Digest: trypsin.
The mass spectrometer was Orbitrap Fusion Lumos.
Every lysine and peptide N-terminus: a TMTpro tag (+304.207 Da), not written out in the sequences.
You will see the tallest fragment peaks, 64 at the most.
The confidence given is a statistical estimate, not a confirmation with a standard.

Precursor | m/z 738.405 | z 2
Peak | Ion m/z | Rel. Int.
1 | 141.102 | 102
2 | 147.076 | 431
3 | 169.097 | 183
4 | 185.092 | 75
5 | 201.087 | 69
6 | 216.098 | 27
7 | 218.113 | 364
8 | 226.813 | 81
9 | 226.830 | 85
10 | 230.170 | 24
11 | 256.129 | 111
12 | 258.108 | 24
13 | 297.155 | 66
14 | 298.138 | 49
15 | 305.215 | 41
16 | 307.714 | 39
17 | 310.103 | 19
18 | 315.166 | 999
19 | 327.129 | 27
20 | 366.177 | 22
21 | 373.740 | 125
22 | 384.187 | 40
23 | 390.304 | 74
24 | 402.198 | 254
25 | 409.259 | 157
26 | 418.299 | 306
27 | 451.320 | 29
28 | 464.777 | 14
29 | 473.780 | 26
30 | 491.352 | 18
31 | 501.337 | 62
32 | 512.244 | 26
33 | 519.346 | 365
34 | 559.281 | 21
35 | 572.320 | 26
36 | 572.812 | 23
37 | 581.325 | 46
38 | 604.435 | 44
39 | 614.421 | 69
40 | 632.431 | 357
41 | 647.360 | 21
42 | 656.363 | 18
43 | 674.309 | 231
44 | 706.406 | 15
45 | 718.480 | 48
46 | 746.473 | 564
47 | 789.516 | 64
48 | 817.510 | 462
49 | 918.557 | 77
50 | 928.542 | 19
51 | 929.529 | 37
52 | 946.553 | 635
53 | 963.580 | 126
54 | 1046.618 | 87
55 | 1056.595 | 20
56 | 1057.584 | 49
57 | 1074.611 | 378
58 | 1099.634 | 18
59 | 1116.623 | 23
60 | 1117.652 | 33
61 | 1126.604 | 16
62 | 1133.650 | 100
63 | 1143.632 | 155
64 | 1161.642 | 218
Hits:
* LTLNAEQSPAQ [0.99]
PTMs: only the fixed ones
Calculated mass: 1474.7952 Da
Precursor neutral mass: 1474.795 Da
Labelled peaks:
m/z 141.102: PA-28 internal
m/z 147.076: y1
m/z 169.097: PA internal
m/z 185.092: SP internal
m/z 201.087: y2-17
m/z 216.098: QS internal
m/z 218.113: y2
m/z 256.129: SPA internal
m/z 258.108: EQ internal
m/z 297.155: y3-18
m/z 298.138: y3-17
m/z 305.215: cleaved tag
m/z 315.166: y3
m/z 384.187: y4-18
m/z 390.304: a1
m/z 402.198: y4
m/z 418.299: b1
m/z 491.352: a2
m/z 501.337: b2-18
m/z 512.244: y5-18
m/z 519.346: b2
m/z 604.435: a3
m/z 614.421: b3-18
m/z 632.431: b3
m/z 718.480: a4
m/z 746.473: b4
m/z 789.516: a5
m/z 817.510: b5
m/z 918.557: a6
m/z 928.542: b6-18
m/z 929.529: b6-17
m/z 946.553: b6
m/z 1046.618: a7
m/z 1056.595: b7-18
m/z 1057.584: b7-17
m/z 1074.611: b7
m/z 1133.650: a8
m/z 1143.632: b8-18
m/z 1161.642: b8